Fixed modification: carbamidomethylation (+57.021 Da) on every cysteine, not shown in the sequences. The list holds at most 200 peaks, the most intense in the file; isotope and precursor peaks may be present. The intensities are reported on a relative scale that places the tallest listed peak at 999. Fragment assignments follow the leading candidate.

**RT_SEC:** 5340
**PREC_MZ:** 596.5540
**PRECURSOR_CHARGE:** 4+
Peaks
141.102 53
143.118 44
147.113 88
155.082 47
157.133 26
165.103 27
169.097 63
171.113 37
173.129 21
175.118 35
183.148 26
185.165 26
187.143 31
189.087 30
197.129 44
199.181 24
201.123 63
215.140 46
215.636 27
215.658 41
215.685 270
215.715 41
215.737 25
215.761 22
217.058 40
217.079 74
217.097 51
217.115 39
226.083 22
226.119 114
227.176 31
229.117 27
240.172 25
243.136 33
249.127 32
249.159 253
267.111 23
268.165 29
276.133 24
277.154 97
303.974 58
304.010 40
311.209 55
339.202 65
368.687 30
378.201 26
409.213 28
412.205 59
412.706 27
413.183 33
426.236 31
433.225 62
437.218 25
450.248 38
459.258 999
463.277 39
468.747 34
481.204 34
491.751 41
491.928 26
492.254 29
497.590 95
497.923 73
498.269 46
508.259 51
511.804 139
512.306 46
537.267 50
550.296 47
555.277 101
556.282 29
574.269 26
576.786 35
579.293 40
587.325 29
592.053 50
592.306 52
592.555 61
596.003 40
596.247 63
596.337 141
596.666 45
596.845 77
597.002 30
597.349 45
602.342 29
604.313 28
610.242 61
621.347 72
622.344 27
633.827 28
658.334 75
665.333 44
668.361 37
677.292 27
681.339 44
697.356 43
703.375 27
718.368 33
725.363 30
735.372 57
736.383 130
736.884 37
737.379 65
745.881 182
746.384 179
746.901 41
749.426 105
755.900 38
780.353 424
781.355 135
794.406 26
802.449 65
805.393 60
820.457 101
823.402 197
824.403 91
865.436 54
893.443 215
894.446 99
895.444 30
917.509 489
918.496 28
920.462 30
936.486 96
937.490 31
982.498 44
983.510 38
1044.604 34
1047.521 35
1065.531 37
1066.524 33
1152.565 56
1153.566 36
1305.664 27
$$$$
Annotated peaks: 175.118: y1 +R, 267.111: b2 +EH, 481.204: b4 +DV, 368.687: b6²⁺ +RV, 823.402: b7 +S, 412.205: b7²⁺, 936.486: b8 +L, 468.747: b8²⁺, 865.436: y15-NH3²⁺, 805.393: b7-H2O, 1047.521: b9-NH3, 592.053: parent-H2O⁴⁺, 412.706: b7²⁺ isotope, 592.306: parent-H2O⁴⁺ isotope, 592.555: parent-H2O⁴⁺ 2nd isotope, 824.403: b7 isotope, 937.490: b8 isotope
Best match: EHDVRVSLQMASVQYVHTQR - 90%
PTMs: none
Chemical formula: C101H163N33O32S
Calculated mass: 2382.1863 Da
Matched intensity: 11%
Cleavages seen: 6 of 19
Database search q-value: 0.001
Source protein: Vacuolar protein sorting 13 homolog D (VPS13D, A0ABI0NRI1)
Organism: Bos taurus

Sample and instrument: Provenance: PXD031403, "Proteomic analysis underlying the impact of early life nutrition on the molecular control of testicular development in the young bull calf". Organism of origin: Bos taurus. Digestion was done with trypsin. Setup: Q Exactive, HCD.